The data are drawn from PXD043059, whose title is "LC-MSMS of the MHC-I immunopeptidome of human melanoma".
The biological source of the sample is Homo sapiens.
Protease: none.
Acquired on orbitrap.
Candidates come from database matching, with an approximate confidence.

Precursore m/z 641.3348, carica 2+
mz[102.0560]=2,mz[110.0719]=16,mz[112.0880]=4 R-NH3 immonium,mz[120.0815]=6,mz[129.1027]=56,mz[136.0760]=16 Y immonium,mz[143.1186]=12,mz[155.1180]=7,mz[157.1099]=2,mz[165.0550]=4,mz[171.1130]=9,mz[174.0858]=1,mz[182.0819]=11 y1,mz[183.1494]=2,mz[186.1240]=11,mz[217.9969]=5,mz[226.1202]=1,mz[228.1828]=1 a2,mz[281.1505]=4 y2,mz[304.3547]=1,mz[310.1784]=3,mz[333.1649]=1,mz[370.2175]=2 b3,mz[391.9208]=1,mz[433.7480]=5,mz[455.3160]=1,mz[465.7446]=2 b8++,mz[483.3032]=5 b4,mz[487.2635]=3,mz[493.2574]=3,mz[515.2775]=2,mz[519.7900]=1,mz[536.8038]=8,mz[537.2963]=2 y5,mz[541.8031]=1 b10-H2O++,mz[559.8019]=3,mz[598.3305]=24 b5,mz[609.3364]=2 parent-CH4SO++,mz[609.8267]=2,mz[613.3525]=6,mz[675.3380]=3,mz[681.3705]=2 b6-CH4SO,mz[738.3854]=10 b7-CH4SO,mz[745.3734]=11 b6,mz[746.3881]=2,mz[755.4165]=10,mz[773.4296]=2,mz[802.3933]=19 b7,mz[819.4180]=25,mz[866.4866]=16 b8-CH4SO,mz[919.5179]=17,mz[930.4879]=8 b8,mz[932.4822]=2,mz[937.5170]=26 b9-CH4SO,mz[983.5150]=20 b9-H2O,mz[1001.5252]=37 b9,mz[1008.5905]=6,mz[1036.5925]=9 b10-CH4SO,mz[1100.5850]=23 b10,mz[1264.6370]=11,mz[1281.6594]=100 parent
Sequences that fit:
  RVNLDM[Oxidation]GKAVY - 0.99
Mods: oxidation on M6
Monoisotopic mass: 1280.6547 Da
Intensity explained: 59%
Cleavages seen: 8 of 10
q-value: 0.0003
Taxon: Homo sapiens
Order not shown by the fragments: R1-N3